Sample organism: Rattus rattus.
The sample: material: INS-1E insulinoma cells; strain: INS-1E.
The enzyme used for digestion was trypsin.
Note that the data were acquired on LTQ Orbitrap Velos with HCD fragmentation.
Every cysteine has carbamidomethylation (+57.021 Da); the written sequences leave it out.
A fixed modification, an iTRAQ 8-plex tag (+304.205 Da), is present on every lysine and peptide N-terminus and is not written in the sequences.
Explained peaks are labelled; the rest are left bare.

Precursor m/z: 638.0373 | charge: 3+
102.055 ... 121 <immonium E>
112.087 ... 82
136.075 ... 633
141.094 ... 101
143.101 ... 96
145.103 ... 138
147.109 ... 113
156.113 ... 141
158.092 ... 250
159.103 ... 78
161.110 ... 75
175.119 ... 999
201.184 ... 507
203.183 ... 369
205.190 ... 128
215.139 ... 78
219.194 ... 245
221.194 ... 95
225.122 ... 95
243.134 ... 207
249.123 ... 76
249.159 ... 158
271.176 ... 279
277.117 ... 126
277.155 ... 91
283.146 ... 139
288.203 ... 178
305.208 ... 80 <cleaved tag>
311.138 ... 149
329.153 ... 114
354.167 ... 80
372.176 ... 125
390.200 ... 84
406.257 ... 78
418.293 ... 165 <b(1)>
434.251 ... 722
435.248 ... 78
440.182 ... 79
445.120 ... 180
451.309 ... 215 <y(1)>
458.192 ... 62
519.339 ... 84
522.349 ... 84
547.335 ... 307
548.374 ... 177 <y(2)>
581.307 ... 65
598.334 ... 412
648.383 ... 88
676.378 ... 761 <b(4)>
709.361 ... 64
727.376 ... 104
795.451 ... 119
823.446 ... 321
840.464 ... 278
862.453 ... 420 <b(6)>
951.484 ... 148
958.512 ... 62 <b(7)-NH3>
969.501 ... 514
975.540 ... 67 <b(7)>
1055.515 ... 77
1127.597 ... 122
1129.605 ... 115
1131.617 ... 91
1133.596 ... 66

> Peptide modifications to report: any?
No modifications to list.

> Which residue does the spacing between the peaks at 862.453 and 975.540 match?
The step is 113.087; leucine or isoleucine (L/I) has residue mass 113.084 and matches it.

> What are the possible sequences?
LSNGADILFEPK
Estimated probability: 0.99

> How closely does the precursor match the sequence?
Taking 638.0382 as the calculated m/z, the error equals -1.4 ppm.

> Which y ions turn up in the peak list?
y1 and y2.